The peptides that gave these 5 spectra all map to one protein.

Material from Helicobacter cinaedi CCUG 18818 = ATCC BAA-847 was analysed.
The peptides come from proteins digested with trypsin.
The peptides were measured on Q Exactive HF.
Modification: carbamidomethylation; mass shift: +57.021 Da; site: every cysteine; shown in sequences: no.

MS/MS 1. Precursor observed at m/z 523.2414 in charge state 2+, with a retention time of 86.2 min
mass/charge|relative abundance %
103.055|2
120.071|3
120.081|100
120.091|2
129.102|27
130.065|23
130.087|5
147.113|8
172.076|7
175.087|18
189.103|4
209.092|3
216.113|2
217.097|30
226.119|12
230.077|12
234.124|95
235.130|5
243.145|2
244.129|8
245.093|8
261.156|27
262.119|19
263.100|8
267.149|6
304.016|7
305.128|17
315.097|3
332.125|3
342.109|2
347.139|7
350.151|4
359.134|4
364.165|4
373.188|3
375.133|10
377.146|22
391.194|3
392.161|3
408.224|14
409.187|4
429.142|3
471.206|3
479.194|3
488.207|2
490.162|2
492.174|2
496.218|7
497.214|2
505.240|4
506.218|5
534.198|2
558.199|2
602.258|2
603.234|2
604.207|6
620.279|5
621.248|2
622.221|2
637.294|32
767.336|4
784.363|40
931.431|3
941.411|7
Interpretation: NFFDNFNK (secure, 99%)
Assigned peaks:
120.081,Imm-F
129.102,y1-H2O+
130.087,y1-NH3+
147.113,y1+
230.077,internal-DN
234.124,a2+
243.145,y2-H2O+
244.129,y2-NH3+
245.093,b2-NH3+
261.156,y2+
262.119,b2+
263.100,internal-FD
377.146,internal-FDN
391.194,y3-NH3+
392.161,b3-NH3+
408.224,y3+
409.187,b3+
505.240,y4-NH3+
637.294,y5+
767.336,y6-NH3+
784.363,y6+
931.431,y7+

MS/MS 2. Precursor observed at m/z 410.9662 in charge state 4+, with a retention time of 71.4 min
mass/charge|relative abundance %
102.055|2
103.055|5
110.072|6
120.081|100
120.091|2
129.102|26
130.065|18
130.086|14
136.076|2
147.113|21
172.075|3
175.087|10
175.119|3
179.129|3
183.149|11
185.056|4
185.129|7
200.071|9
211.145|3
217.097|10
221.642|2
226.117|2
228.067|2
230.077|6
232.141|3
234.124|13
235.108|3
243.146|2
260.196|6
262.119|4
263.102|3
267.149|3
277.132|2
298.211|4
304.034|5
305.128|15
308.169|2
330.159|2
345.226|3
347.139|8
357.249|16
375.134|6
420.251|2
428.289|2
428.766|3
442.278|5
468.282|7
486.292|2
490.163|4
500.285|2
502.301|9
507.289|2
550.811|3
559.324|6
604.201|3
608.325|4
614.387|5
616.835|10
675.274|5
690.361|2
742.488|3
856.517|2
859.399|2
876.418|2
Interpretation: NFFDNFNKKEPIK (secure, 99%)
Assigned peaks:
102.055,Imm-E
120.081,Imm-F
129.102,y1-H2O+
130.086,y1-NH3+
147.113,y1+
179.129,y3++
183.149,internal-PI-CO
211.145,internal-PI
230.077,internal-DN
234.124,a2+
235.108,internal-FD-CO
243.146,internal-NK
260.196,y2+
262.119,b2+
263.102,internal-FD
357.249,y3+
420.251,y7-NH3++
428.766,y7++
468.282,y4-H2O+
486.292,y4+
500.285,internal-NKKE
502.301,y8++
550.811,y9-NH3++
559.324,y9++
608.325,y10-NH3++
614.387,y5+
616.835,y10++
690.361,y11++
742.488,y6+
856.517,y7+

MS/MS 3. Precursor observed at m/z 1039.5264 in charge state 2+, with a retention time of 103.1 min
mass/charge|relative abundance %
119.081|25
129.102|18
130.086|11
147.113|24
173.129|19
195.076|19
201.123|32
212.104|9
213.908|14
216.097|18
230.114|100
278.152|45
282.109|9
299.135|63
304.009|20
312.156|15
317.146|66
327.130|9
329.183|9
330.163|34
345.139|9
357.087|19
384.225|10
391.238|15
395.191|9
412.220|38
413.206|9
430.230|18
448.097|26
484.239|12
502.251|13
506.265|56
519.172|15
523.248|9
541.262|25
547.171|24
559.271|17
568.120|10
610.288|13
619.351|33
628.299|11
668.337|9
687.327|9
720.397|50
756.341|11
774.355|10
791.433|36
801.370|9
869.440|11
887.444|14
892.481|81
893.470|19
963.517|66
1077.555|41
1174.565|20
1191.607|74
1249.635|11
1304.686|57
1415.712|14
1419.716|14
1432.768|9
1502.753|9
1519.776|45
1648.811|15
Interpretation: TQSLESQLNNATATIDIMK (secure, 99%)
Assigned peaks:
129.102,y1-H2O+
130.086,y1-NH3+
147.113,y1+
173.129,internal-SL-CO
201.123,internal-SL
212.104,b2-H2O+
216.097,internal-QS
230.114,b2+
278.152,y2+
299.135,b3-H2O+
312.156,internal-SLE-H2O
317.146,b3+
327.130,internal-ESQ-H2O
329.183,internal-QSL
330.163,internal-SLE
345.139,internal-ESQ
391.238,y3+
412.220,b4-H2O+
413.206,b4-NH3+
430.230,b4+
506.265,y4+
541.262,b5-H2O+
559.271,b5+
619.351,y5+
628.299,b6-H2O+
720.397,y6+
774.355,b7+
791.433,y7+
869.440,b8-H2O+
887.444,b8+
892.481,y8+
963.517,y9+
1077.555,y10+
1174.565,y11-NH3+
1191.607,y11+
1304.686,y12+
1415.712,y13-NH3+
1502.753,y14-NH3+
1519.776,y14+
1648.811,y15+

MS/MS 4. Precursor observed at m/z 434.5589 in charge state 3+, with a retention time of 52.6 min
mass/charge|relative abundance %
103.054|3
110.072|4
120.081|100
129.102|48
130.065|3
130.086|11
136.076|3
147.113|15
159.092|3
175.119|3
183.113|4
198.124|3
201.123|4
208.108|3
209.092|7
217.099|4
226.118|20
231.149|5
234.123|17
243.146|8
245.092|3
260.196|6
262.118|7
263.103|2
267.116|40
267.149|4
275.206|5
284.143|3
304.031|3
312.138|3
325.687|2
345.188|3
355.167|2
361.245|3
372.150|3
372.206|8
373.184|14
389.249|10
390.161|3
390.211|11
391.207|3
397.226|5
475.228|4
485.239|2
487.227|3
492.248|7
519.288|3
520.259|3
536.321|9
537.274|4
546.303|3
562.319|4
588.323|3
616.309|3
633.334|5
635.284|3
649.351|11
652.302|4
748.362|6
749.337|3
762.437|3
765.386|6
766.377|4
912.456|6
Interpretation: KNFFDNFNKK (secure, 99%)
Assigned peaks:
120.081,Imm-F
129.102,y1-H2O+
130.086,y1-NH3+
147.113,y1+
226.118,b2-NH3+
234.123,internal-NF-CO
243.146,b2+
262.118,internal-NF
263.103,internal-FD
275.206,y2+
325.687,y5++
372.206,b3-H2O+
373.184,b3-NH3+
389.249,y3+
390.211,b3+
519.288,y4-NH3+
520.259,b4-NH3+
536.321,y4+
537.274,b4+
633.334,y5-NH3+
635.284,b5-NH3+
652.302,b5+
748.362,y6-NH3+
749.337,b6-NH3+
765.386,y6+
912.456,y7+

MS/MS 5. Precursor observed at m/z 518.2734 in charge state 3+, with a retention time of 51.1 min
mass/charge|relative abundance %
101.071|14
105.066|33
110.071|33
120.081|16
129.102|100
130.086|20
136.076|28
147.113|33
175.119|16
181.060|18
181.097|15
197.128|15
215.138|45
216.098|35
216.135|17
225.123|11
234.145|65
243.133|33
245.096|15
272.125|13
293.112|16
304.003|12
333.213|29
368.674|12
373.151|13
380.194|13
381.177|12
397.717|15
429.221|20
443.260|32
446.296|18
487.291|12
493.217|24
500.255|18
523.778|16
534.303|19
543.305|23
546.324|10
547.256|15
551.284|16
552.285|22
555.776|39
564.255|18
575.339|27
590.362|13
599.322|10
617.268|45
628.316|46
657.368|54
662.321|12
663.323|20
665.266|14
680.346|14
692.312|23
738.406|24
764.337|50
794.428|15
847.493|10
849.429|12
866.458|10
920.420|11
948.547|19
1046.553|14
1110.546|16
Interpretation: SQKVPM[Oxidation]QYEIVSK (secure, 99%)
Assigned peaks:
101.071,Imm-Q
129.102,y1-H2O+
130.086,y1-NH3+
136.076,Imm-Y
147.113,y1+
215.138,y4-NH3++
216.098,b2+
216.135,y2-H2O+
234.145,y2+
333.213,y3+
373.151,internal-PM[Oxidation]Q
443.260,b4+
446.296,y4+
523.778,y9-CH4SO++
555.776,y9++
575.339,y5+
738.406,y6+
849.429,y7-NH3+
866.458,y7+
1046.553,y9-CH4SO+
1110.546,y9+
Apparently also in the isolation window: DGVVVHTGSISSLKR (3+, m/z 518.96): y1+ 175.119, b3+ 272.125, y5+ 590.362, y8+ 847.493, y9+ 948.547

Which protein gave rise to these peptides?
YceI-like domain protein (HCBAA847_2166, A0AAI8MQV1).

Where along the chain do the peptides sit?
TQSLESQLNNATATIDIMK (57-75), KNFFDNFNKK (89-98), NFFDNFNK (90-97), NFFDNFNKKEPIK (90-102), SQKVPMQYEIVSK (127-139).

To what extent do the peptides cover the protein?
The sequence coverage is 46 of 186 residues, equal to 25%.